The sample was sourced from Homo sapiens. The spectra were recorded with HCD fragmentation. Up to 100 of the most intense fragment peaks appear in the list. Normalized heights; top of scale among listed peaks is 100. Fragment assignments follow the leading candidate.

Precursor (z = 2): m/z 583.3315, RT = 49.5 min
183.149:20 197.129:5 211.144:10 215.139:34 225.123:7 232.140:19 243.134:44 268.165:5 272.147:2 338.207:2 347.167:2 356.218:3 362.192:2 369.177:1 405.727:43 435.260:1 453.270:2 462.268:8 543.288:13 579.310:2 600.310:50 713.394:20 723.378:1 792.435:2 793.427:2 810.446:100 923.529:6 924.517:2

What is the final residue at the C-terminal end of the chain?
R, that is, arginine.

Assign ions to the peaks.
183.149 (int(LP-CO)), 197.129 (int(PV)), 211.144 (int(LP)), 215.139 (a2), 225.123 (b2-H2O), 232.140 (y2), 243.134 (b2), 268.165 (int(PLG)), 272.147 (y5++), 338.207 (b3-H2O), 347.167 (y3), 356.218 (b3), 369.177 (int(GPVD)), 405.727 (y8++), 435.260 (b4-H2O), 453.270 (b4), 462.268 (y9++), 543.288 (y5), 579.310 (int(PLGPVD)), 600.310 (y6), 713.394 (y7), 792.435 (y8-H2O), 810.446 (y8), 923.529 (y9)

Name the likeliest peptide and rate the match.
ELLPLGPVDGR (almost certain)

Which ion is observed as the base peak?
The signal at m/z 810.446 corresponds to y8, namely the last 8 residues (PLGPVDGR), charge 1+.

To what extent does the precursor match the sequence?
Referenced to the computed m/z of 583.3324, the error is -1.6 ppm.

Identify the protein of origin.
Pleckstrin homology domain-containing family G member 5 (PLEKHG5, O94827), residues 801 to 811.

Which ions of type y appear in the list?
y2, y3, y5, y6, y7, y8 and y9.